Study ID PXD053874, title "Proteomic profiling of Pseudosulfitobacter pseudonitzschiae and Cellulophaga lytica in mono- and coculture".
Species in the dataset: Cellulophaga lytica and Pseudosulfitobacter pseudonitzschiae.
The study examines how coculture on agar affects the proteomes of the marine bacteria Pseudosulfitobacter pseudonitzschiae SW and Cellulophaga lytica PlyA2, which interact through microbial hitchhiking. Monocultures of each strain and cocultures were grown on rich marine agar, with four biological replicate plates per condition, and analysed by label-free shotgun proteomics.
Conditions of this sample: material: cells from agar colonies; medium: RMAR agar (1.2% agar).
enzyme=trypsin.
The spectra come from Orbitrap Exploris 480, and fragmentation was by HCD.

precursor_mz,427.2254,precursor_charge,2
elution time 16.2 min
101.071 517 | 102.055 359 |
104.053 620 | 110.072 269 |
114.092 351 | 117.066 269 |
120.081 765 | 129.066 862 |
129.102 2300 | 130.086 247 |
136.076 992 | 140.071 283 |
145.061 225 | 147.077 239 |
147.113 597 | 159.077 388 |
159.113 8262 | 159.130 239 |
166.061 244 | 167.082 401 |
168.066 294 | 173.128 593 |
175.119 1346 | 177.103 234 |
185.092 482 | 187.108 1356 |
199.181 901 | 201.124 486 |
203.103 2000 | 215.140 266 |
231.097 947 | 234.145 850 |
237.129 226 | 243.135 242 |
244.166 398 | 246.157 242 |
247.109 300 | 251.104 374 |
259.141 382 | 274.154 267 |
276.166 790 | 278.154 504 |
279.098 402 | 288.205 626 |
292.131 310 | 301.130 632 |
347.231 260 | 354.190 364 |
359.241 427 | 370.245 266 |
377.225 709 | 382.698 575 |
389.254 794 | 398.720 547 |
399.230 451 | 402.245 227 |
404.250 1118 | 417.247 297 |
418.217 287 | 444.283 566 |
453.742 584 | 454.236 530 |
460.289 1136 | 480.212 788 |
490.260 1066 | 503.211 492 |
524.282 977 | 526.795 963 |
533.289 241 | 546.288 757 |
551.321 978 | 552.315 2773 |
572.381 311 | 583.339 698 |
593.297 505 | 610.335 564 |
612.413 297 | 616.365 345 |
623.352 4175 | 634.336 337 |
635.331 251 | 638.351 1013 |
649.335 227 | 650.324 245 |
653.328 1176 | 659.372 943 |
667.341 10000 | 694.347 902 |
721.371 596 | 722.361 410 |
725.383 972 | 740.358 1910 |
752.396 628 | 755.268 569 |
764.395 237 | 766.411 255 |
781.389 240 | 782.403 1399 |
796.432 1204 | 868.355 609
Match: AGSSFGISK - 0.90; or SVDYITR - 0.05
More than one peptide fits the precursor and some of the fragments.
Mods: none
Chemical formula: C37H60N10O13
Share of listed intensity explained: 17%
Source protein: D-alanine--D-alanine ligase (ddl, F0RAK7)
Residues: 163-171
Protein's organism: Cellulophaga lytica
Measured neutral mass: 852.436 Da
Identified fragments (best match): 101.07 a2, 120.08 immonium F, 129.07 b2, 129.10 y1-H2O, 130.09 y1-NH3, 147.11 y1, 234.15 y2, 276.17 y5^2, 347.23 y3, 354.19 y7-H2O^2, 382.70 y8-H2O^2, 404.25 y4, 418.22 precursor-H2O^2, 551.32 y5, 638.35 y6, 725.38 y7, 764.40 y8-H2O, 782.40 y8
Looks chimeric with: LLKQHLEELR/3 at m/z 426.92, with 175.12 y1, 288.21 y2, 417.25 y3, 546.29 y4, 659.37 y5, 796.43 y6